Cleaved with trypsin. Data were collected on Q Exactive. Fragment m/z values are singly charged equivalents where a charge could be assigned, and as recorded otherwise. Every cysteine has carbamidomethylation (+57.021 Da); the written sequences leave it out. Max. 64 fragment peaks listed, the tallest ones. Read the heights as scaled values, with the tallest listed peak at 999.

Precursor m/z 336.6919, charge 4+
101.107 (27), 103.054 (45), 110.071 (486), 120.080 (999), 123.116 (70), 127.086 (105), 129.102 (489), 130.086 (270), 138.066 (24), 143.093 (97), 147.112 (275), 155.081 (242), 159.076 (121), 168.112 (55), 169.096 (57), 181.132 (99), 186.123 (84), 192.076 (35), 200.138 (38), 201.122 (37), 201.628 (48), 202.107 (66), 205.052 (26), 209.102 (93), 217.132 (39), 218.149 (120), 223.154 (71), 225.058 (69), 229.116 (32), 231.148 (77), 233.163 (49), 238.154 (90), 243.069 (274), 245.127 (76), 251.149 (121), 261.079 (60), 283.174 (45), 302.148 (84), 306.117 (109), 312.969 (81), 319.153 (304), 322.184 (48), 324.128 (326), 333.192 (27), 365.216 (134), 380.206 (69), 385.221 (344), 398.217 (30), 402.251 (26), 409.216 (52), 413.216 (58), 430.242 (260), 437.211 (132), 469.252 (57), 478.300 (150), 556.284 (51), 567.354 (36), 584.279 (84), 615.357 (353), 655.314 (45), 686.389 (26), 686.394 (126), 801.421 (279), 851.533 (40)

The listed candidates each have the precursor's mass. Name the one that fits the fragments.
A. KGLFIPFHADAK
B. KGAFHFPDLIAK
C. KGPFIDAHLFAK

C, which is KGPFIDAHLFAK.

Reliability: 0.99
Fragment ions:
- y1, 147.112
- y2, 218.149
- y3, 365.216
- y4, 478.300
- y5, 615.357
- y6, 686.394
- y7, 801.421
- b2, 186.123
- b3, 283.174
- b4, 430.242
- y1-H2O, 129.102
- y1-NH3, 130.086
- y2-H2O, 200.138
- y2-NH3, 201.122
- b2-H2O, 168.112
- b2-NH3, 169.096
- b4-NH3, 413.216
- a1, 101.107
- int. GP-CO, 127.086
- int. GP, 155.081
- int. AH, 209.102
- int. PF-CO, 217.132
- int. HL-CO, 223.154
- int. ID, 229.116
- int. PF, 245.127
- int. HL, 251.149
- int. GPF, 302.148
- int. AHL, 322.184
- int. DAH, 324.128
- int. HLF, 398.217
- int. IDAH, 437.211
- int. AHLF, 469.252
- immonium H, 110.071
- immonium F, 120.080